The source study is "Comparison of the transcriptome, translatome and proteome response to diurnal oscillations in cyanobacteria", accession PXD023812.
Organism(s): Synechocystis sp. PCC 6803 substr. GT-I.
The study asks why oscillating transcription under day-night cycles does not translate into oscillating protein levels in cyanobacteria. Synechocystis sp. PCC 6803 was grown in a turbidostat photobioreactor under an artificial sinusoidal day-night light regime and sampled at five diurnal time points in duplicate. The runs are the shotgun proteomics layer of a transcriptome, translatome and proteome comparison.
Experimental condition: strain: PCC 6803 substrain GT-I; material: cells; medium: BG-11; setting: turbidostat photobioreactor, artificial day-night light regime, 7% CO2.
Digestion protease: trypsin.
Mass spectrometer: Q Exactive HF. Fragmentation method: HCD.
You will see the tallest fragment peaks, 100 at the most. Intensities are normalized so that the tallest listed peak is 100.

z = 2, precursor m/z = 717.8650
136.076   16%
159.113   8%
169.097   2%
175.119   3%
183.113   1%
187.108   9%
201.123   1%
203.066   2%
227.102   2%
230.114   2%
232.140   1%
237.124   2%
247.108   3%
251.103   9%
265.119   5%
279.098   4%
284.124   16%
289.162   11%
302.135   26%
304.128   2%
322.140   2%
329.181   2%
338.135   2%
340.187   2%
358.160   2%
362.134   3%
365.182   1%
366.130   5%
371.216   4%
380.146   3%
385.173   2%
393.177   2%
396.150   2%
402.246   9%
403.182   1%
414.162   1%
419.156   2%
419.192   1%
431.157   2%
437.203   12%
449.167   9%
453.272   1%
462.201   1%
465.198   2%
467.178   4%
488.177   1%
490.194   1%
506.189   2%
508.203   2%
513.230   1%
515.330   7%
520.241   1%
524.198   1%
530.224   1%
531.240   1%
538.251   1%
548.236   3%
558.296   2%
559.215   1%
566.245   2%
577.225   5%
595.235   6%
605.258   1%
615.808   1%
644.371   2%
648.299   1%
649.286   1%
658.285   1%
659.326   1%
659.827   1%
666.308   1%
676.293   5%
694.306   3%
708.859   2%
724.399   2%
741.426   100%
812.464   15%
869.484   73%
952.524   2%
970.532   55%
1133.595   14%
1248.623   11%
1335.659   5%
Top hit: VSDYTGAPEILGGR
Est. probability: 99%
Modified residues: none | Monoisotopic mass: 1433.7151 Da | Explained intensity: 89% | Bonds covered: 13 of 13 | From protein: Bifunctional purine biosynthesis protein PurH (purH, P74741) | Measured neutral mass: 1433.715 Da | Order taken from the database: none
Peaks accounted for:
741.426  y7
869.484  y9
970.532  y10
302.135  b3
136.076  imm. Y
284.124  b3-18
812.464  y8
1133.595  y11
437.203  a4
1248.623  y12
289.162  y3
251.103  DY-28 internal
187.108  b2
402.246  y4
159.113  a2
515.330  y5
1335.659  y13
366.130  SDY internal
265.119  YT internal
676.293  b7-18
371.216  y7^2
467.178  SDYT internal
279.098  DY internal
548.236  b5-18
175.119  y1
694.306  b7
362.134  DYT-18 internal
380.146  DYT internal
247.108  YT-18 internal
644.371  y6
465.198  b4
340.187  PEI internal
230.114  TGA internal
203.066  SD internal
237.124  YT-28 internal
566.245  b5
724.399  y7-17
558.296  y11-18^2
322.140  YTG internal
169.097  b2-18
708.859  parent-18^2
952.524  y10-18
304.128  YTG-18 internal
393.177  YTGA internal
227.102  PE internal
232.140  y2
666.308  a7
453.272  PEIL internal
615.808  y12-18^2
659.827  y13-18^2 13C
659.326  y13-18^2
538.251  a5
605.258  b6-18